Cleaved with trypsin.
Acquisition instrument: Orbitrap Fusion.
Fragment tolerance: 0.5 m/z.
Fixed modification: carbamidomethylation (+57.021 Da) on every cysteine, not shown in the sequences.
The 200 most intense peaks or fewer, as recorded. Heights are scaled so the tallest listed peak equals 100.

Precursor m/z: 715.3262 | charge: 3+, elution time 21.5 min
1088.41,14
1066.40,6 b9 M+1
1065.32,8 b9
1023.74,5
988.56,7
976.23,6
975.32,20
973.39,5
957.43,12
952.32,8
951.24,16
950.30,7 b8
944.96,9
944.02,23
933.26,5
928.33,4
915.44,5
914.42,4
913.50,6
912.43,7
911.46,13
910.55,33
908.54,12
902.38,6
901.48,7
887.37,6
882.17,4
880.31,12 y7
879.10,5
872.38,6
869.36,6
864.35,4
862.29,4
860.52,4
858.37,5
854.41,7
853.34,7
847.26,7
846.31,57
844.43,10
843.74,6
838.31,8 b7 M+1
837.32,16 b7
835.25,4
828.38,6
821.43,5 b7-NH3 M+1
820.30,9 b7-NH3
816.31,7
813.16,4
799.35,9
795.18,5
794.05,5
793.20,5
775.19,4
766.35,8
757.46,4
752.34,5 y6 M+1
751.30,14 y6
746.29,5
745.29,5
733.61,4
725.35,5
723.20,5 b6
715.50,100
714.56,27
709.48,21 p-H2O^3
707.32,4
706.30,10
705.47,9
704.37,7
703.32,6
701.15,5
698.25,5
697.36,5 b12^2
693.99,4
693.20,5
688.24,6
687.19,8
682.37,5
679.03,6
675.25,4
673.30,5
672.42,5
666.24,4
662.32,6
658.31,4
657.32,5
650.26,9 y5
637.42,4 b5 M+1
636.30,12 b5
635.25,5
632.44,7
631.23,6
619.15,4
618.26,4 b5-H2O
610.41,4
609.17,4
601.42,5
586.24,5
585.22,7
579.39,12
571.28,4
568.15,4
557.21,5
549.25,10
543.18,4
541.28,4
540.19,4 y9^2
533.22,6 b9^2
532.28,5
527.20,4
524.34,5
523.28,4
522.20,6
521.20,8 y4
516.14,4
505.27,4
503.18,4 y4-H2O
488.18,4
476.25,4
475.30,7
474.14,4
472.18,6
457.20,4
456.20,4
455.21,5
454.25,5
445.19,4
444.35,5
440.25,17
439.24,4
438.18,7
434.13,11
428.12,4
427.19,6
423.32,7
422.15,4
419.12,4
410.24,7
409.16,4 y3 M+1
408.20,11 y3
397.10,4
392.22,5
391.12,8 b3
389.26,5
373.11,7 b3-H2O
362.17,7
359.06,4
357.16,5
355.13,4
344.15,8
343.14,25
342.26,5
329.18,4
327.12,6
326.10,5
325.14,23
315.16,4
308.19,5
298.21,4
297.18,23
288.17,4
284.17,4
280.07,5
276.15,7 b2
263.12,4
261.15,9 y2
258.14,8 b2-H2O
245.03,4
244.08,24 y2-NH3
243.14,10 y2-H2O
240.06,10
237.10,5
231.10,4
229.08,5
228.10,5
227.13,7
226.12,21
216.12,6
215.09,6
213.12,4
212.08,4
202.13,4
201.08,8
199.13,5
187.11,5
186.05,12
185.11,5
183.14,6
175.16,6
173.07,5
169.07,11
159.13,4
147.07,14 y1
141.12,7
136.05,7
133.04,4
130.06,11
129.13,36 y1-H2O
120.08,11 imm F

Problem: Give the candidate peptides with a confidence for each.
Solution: KFDMNSNIDQAETEIM[Oxidation]NK
Confidence in the match: 0.99

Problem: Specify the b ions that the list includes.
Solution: b2, b3, b5, b6, b7, b8, b9 and b12.